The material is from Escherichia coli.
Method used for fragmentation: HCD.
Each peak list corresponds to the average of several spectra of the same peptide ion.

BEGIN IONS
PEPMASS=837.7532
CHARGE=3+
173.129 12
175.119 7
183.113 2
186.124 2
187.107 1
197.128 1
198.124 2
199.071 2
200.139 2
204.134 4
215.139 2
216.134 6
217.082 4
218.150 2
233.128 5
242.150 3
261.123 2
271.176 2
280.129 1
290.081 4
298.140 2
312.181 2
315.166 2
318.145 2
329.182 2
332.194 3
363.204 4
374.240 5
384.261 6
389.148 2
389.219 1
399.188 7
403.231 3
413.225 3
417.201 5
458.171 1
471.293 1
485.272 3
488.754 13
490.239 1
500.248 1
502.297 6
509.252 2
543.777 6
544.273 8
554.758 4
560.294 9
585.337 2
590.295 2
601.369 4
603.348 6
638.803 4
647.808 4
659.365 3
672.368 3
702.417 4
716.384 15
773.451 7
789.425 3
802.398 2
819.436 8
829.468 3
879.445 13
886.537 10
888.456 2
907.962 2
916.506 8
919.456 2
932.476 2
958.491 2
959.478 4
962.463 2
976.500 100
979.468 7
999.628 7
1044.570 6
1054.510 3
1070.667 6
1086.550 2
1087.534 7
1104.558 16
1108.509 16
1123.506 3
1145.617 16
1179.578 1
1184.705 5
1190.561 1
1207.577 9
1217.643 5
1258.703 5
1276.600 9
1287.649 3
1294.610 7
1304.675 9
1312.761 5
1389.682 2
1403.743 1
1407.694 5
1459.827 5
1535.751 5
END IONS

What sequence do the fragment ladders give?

The precursor ion (m/z 837.7532, charge 3+) has a neutral mass of 2510.238 Da.

y-ion series, C-terminus onward, starting at 19.018 (water plus a proton):
y1 175.119: +156.101 = R
y2 312.181: +137.062 = H
y3 413.225: +101.044 = T
y4 560.294: +147.069 = F
y5 659.365: +99.071 = V
y6 716.384: +57.019 = G
y7 879.445: +163.061 = Y
y8 976.500: +97.055 = P
y9 1104.558: +128.058 = Q
y10 1217.643: +113.085 = L/I
y11 1304.675: +87.032 = S
y12 1403.743: +99.068 = V
MH+ exceeds the last y ion by 1107.50, corresponding to unidentified residues

b ladder as read from the N-terminus, with a proton (1.007) as the base:
b2 200.139: +199.132 = a gap consistent with A + K
b3 271.176: +71.037 = A
b4 384.261: +113.085 = L/I
b5 471.293: +87.032 = S
b6 585.337: +114.044 = N
b7 672.368: +87.031 = S
b8 819.436: +147.068 = F
b? 979.468: +160.032 = a gap consistent with C + G
b? 1108.509: +129.041 = E
b? 1207.577: +99.068 = V
b? 1294.610: +87.033 = S
b? 1407.694: +113.084 = L/I
b? 1535.751: +128.057 = Q

Putting the steps together: [199.132]ALSNSF[160.032]EVSLQPYGVFTHR. This is not a full sequence. L = Leu or Ile.

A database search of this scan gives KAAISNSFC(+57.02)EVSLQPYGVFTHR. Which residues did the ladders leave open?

Gap 199.132 -> KA (199.132)
Gap 160.032 -> C(+57.02) (160.031)
Whole peptide: calculated 2510.238 Da, measured 2510.238.

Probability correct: 99%
What each peak is: y8 976.500 | y9 1104.558 | b10 1108.509 | y6 716.384 | y8++ 488.754 | y7 879.445 | b12-H2O 1276.600 | b11 1207.577 | y4 560.294 | y11 1304.675 | b8 819.436 | y9-NH3++ 544.273 | b12 1294.610 | y9-NH3 1087.534 | y1 175.119 | b9 979.468 | b4 384.261 | y9-H2O++ 543.777 | b13 1407.694 | internal PY-CO 233.128 | y10 1217.643 | b14 1535.751 | y8-NH3 959.478 | b12++ 647.808 | b10++ 554.758 | internal C(+57.02)E 290.081 | b12-H2O++ 638.803 | b7 672.368 | internal LQ 242.150 | y3 413.225 | y11-NH3 1287.649 | y5 659.365 | b13-H2O 1389.682 | internal SLQ 329.182 | y8-H2O 958.491 | internal PY 261.123 | internal PYG 318.145 | y2 312.181 | internal ISN 315.166 | y9-H2O 1086.550 | b6 585.337 | b3 271.176 | b2 200.139 | internal C(+57.02)EV 389.148 | b2-NH3 183.113 | b5 471.293 | a11 1179.578 | y12 1403.743 | b9++ 490.239 | b11-NH3 1190.561 | internal VS 187.107